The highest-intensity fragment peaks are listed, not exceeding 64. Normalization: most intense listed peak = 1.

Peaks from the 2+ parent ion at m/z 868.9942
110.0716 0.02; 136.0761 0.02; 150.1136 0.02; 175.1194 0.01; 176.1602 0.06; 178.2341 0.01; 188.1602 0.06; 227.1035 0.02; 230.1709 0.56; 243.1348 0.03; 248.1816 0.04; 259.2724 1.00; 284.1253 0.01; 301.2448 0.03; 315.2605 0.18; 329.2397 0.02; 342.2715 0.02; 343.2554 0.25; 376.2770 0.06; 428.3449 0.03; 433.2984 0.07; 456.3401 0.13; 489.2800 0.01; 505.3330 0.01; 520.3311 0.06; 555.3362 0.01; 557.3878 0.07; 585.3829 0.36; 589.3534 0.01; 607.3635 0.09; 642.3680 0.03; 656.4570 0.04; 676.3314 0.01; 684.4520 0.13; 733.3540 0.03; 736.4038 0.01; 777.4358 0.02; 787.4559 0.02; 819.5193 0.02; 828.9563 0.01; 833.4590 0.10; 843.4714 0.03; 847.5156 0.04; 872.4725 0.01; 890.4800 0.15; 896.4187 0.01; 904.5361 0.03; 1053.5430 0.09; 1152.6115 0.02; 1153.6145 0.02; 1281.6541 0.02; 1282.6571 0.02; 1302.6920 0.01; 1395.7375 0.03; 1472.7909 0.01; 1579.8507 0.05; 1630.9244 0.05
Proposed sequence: [TMT6plex]-IIEVYGPESSGK[TMT6plex] (confidence 0.99)
PTMs: a TMT 6/10/11-plex tag on the N-terminus and a TMT 6/10/11-plex tag on K12
Molecular formula: C73[13C]8H131N15[15N]2O24
Monoisotopic mass: 1735.9762 Da
Intensity explained: 62%
Bond coverage: 11 of 11
Protein's organism: Bacillus subtilis
Neutral mass: 1735.974 Da
Peak assignments: 376.2770: y1 | 433.2984: y2 | 520.3311: y3 | 607.3635: y4 | 736.4038: y5 | 833.4590: y6 | 890.4800: y7 | 1053.5430: y8 | 1152.6115: y9 | 1281.6541: y10 | 343.2554: b1 | 456.3401: b2 | 585.3829: b3 | 684.4520: b4 | 847.5156: b5 | 904.5361: b6 | 589.3534: y4-H2O | 872.4725: y7-H2O | 315.2605: a1 | 428.3449: a2 | 557.3878: a3 | 656.4570: a4 | 819.5193: a5 | 227.1035: internal-PE | 243.1348: internal-IE | 284.1253: internal-GPE | 136.0761: immonium Y | 230.1709: cleaved tag | 1153.6145: y9 isotope | 1282.6571: y10 isotope

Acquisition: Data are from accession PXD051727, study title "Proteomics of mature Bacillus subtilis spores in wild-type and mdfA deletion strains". Biological source: Bacillus subtilis PY79. Sample details: strain: PY79; material: mature spores; extract: high pH reversed-phase peptide fraction; fraction: 4. Cleaved with trypsin. For these measurements the instrument was Orbitrap Fusion.